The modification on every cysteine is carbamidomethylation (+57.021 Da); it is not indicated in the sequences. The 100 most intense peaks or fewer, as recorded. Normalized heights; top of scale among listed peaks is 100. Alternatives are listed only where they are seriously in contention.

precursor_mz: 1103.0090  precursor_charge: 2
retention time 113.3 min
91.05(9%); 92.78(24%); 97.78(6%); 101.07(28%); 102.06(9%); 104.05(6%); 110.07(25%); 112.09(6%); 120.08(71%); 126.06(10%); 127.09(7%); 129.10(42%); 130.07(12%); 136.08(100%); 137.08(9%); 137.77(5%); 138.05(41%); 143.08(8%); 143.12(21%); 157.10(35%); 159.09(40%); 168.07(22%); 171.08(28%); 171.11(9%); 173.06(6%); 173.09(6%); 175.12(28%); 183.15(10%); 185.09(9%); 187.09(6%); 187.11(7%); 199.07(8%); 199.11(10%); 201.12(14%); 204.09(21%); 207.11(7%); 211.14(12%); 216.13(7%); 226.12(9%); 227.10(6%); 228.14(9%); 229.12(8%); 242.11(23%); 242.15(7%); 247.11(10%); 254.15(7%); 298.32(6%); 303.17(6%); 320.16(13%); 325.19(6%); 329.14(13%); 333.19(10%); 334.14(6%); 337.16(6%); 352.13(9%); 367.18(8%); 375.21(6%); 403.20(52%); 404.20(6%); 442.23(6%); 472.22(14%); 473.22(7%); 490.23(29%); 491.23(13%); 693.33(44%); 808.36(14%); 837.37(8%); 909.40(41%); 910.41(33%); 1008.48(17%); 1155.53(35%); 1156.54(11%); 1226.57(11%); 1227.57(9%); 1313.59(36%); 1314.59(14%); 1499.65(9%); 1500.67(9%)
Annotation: 175.12 = y_1, 333.19 = y_3, 693.33 = y_6, 808.36 = y_7, 909.40 = y_8, 1008.48 = y_9, 1155.53 = y_10, 1226.57 = y_11, 157.10 = b_1, 320.16 = b_2, 403.20 = b_3-H2O, 490.23 = b_4-H2O, 129.10 = a_1, 171.11 = internal-PT-CO, 185.09 = internal-SP, 199.11 = internal-PT, 201.12 = internal-VT, 472.22 = internal-SPTW, 112.09 = imm. R-NH3, 120.08 = imm. F, 136.08 = imm. Y, 159.09 = imm. W, 137.08 = imm. Y 13C, 473.22 = internal-SPTW 13C, 491.23 = b_4-H2O 13C, 910.41 = y_8 13C, 1156.54 = y_10 13C, 1227.57 = y_11 13C
Proposed sequence: [+43.0058]-IYTSPTWSAFVTDSSWSAR
Confidence: 99%
PTMs: carbamylation on the N-terminus
Elemental formula: C100H141N25O32
Calculated mass: 2204.0174 Da
Species: Homo sapiens
Precursor neutral mass: 2204.003 Da

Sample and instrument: In terms of species, the sample is from Homo sapiens. Recorded for this sample: material: exosomes. Proteins were digested with trypsin. Ion dissociation was performed by HCD.